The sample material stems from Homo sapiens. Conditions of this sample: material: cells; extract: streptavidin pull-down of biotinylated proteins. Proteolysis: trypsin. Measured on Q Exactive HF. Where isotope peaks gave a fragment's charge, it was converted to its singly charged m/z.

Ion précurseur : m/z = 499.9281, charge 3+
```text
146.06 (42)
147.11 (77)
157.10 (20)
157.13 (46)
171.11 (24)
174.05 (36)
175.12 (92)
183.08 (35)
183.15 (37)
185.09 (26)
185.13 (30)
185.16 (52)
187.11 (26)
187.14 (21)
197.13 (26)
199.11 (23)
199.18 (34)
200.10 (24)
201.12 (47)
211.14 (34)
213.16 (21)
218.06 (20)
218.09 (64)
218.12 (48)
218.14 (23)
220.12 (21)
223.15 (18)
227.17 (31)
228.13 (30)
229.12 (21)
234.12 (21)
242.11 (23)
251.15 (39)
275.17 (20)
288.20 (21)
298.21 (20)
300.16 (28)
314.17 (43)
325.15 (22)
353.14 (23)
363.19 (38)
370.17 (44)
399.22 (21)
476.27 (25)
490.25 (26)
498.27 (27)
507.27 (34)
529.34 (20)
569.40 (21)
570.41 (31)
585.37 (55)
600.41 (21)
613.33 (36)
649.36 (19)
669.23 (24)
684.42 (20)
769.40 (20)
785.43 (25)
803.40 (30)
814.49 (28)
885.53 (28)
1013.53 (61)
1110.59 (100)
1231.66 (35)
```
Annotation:
y1	147.11
y3	363.19
y4	476.27
y5	613.33
y6	803.40
y8	1013.53
y8^2	507.27
y9	1110.59
y8-18^2	498.27
b4-18	370.17
internal-TTP	300.16
Call: QGTTPPIW(kyn)HLTDK
Estimated probability: 90%
Other contenders: none close
Modifications: oxidation to kynurenine on W8; Monoisotopic mass: 1496.7623 Da; Error: +0.1 ppm; Matched intensity: 24%; Backbone bonds with an ion: 7 of 12; Organism: Homo sapiens; Precursor neutral mass: 1496.762 Da; Order not shown by the fragments: Q1-T4, P6-I7, T11-D12